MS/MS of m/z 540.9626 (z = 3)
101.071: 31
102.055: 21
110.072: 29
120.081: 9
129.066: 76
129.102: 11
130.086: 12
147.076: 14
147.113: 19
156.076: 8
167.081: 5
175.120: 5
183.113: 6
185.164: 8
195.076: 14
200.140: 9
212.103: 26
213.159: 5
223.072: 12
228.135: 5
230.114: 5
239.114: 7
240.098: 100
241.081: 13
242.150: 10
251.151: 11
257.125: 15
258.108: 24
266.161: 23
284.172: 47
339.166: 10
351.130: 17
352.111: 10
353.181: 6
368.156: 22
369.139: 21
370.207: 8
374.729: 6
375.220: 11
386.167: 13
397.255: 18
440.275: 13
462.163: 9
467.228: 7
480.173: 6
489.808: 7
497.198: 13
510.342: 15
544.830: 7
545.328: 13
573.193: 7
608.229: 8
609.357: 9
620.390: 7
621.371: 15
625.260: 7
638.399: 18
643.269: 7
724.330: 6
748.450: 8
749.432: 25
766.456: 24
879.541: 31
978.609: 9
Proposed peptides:
#1 EQEQQVLQQLLHK (confidence 99%)
Modified residues: none | Formula: C70H117N21O23 | Calculated mass: 1619.8631 Da | Explained intensity: 71% | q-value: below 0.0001 | From protein: IQ motif and ubiquitin-like domain-containing protein (CHLRE_12g502000v5, A0A2K3D359) | Position in protein: 494-506 | Species: Chlamydomonas reinhardtii | Order not fixed by the main ion series: E1-Q2, E3-Q5
Fragment ions: 101.071 immonium Q | 102.055 a1 | 110.072 immonium H | 129.102 y1-H2O | 130.086 y1-NH3 | 147.113 y1 | 185.164 internal VL-CO | 200.140 internal QV-CO | 213.159 internal VL | 228.135 internal QV | 230.114 a2 | 240.098 b2-H2O | 241.081 b2-NH3 | 242.150 internal LQ | 251.151 internal LH | 257.125 internal QQ | 258.108 b2 | 266.161 y2-H2O | 284.172 y2 | 368.156 internal QEQ-H2O | 369.139 b3-H2O | 370.207 internal LQQ | 375.220 y6-NH3++ | 386.167 internal QEQ | 397.255 y3 | 440.275 y7++ | 489.808 y8++ | 497.198 b4-H2O | 510.342 y4 | 545.328 y9-NH3++ | 609.357 y10-NH3++ | 621.371 y5-NH3 | 625.260 b5-H2O | 638.399 y5 | 643.269 b5 | 724.330 b6-H2O | 749.432 y6-NH3 | 766.456 y6 | 879.541 y7 | 978.609 y8

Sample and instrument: The sample derives from Chlamydomonas reinhardtii. Conditions of this sample: strain: 21gr (CC-1690, mt+); genotype: wild type; material: cilia. The digestion used trypsin. The mass spectrometer used was Q Exactive HF, with HCD as the fragmentation method.